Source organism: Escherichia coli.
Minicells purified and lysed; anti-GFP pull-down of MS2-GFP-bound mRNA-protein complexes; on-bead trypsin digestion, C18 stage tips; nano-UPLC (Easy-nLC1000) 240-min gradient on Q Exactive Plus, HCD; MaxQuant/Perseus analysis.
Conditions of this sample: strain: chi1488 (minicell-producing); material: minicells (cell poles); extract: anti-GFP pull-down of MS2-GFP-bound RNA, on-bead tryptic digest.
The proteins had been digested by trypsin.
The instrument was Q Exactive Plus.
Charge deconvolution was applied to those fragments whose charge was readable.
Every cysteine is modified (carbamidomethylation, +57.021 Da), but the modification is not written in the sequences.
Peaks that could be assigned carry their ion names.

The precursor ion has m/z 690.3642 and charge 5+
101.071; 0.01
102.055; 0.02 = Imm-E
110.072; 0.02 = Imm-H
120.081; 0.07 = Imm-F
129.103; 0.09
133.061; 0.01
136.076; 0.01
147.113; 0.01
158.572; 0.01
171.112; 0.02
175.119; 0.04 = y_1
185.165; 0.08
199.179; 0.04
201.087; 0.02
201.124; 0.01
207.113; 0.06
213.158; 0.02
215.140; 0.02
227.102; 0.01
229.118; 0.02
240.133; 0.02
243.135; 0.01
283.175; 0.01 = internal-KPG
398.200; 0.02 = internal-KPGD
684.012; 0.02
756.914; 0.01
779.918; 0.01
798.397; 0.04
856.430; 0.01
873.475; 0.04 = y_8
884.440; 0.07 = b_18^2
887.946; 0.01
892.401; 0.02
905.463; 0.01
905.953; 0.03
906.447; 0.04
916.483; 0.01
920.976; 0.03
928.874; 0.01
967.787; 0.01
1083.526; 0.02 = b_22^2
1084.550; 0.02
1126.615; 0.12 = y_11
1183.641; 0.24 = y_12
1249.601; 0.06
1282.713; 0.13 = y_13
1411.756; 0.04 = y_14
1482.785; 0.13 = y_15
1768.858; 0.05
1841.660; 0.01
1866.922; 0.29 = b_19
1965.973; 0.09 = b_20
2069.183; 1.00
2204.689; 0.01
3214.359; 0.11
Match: NGDFGDKTGVILGHEGIGVVAEVGPGVTSLKPGDR, probability 90%
Elemental formula: C150H243N43O50
Bonds covered: 9 of 34
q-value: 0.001
Protein match: Alcohol dehydrogenase, propanol-preferring (adhP, P39451)
Protein's organism: Escherichia coli
Observed mass: 3446.785 Da